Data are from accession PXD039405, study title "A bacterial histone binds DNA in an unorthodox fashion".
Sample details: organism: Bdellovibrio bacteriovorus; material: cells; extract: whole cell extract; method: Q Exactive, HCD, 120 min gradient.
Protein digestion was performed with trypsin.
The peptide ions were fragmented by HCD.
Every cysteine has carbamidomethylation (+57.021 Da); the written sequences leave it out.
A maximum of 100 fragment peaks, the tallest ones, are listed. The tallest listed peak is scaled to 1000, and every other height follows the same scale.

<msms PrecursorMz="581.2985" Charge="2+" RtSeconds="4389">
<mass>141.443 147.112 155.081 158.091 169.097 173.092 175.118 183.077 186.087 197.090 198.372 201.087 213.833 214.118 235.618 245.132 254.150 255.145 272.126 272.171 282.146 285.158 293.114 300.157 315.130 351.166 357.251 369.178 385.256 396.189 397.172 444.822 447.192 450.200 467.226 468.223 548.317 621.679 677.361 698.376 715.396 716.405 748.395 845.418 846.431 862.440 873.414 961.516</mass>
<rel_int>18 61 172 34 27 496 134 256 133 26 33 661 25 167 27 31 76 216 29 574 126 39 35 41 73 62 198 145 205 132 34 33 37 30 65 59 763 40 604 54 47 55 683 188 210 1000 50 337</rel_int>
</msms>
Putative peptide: EAVNAEYIPR
Probability correct: 99%
Theoretical neutral mass: 1160.5826 Da | Precursor error: -0.1 ppm | Matched intensity: 81% | Residues whose order the peaks leave open: E1-A2
Peaks accounted for:
* 862.440 = y7
* 548.317 = y4
* 748.395 = y6
* 201.087 = b2
* 677.361 = y5
* 272.171 = y2
* 173.092 = a2
* 961.516 = y8
* 183.077 = b2-18
* 255.145 = y2-17
* 385.256 = y3
* 845.418 = y7-17
* 214.118 = internal VN
* 175.118 = y1
* 186.087 = internal NA
* 396.189 = b4-18
* 282.146 = b3-18
* 315.130 = internal NAE
* 467.226 = b5-18
* 300.157 = b3
* 293.114 = internal EY
* 158.091 = y1-17
* 397.172 = b4-17